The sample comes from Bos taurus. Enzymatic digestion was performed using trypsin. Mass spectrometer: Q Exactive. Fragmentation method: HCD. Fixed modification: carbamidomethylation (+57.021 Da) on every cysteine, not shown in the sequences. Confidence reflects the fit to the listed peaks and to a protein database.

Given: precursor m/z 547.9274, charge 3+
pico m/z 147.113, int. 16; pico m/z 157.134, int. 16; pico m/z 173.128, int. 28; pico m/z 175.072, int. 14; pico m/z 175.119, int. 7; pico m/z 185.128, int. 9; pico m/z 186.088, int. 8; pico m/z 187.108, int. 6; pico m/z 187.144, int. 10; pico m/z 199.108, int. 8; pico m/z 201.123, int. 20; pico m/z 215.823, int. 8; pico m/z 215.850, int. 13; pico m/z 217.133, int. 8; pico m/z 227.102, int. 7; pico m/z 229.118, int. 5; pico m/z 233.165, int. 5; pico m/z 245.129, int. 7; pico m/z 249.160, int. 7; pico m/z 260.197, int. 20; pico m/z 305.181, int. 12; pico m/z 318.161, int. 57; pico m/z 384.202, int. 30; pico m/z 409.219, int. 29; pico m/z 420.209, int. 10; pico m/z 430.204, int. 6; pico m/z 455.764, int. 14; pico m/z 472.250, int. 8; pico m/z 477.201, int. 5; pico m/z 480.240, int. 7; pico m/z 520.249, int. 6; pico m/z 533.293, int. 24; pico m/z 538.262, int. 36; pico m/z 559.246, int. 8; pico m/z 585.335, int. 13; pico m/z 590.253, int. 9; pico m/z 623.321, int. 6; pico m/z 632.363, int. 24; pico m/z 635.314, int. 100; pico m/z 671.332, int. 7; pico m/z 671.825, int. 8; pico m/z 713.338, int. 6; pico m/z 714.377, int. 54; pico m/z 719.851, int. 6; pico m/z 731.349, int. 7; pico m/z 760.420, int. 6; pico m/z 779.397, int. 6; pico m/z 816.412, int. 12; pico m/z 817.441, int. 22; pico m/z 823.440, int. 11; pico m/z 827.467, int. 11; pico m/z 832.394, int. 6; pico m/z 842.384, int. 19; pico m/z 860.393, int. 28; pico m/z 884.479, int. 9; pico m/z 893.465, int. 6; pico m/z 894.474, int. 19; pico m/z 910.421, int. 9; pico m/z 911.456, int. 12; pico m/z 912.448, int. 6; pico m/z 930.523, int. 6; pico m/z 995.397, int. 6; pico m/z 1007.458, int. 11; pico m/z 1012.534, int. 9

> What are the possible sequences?
VFHPYSEFPEFSR 0.99

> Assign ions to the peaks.
- 175.119: y1
- 318.161: y5^2
- 384.202: b3
- 409.219: y3
- 477.201: internal-PYSE
- 520.249: y4-H2O
- 538.262: y4
- 635.314: y5
- 713.338: b6-H2O
- 731.349: b6
- 832.394: a7
- 842.384: b7-H2O
- 860.393: b7
- 1007.458: b8
Another precursor seems to contribute: SREVLELGQVLDTGK (3+, m/z 548.64): y1 147.113, y3 305.181, y4 420.209, b4 472.250, y5 533.293, b5 585.335, y6 632.363, b6 714.377, y7 760.420, y8 817.441, b7 827.467, b8 884.479, y9 930.523